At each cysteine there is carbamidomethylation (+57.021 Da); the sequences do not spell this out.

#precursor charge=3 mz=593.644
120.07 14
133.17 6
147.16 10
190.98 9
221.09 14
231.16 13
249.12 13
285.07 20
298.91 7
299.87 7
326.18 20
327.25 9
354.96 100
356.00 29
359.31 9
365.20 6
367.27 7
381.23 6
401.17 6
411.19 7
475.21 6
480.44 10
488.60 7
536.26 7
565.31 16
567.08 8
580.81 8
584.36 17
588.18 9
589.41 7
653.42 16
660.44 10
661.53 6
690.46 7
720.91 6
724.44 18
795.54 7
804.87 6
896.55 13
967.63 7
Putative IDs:
1) EFPLDPLATAAFM(ox)LAR - highly likely
Modifications: oxidation on M13
Chemical formula: C82H127N19O23S
Cleavages seen: 6 of 15
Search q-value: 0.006
Precursor neutral mass: 1777.910 Da
Order taken from the database: E1-L7, F12-M13, L14-R16
Fragment ions:
  359.31 y3+ +LAR
  653.42 y5+ +FM(ox)
  724.44 y6+ +A
  795.54 y7+ +A
  896.55 y8+ +T
  967.63 y9+ +A
  475.21 y9-H2O++
  584.36 b5-H2O+
  249.12 a2+
  120.07 F immonium

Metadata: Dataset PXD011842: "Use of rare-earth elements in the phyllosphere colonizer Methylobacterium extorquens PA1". The biological source of the sample is Methylorubrum extorquens PA1. Sample conditions: strain: PA1; material: bacterial cells; setting: in planta (Arabidopsis thaliana phyllosphere). The protease used was trypsin. Setup: Orbitrap Fusion, HCD. Fragment masses are of low resolution, good to about 0.5 m/z.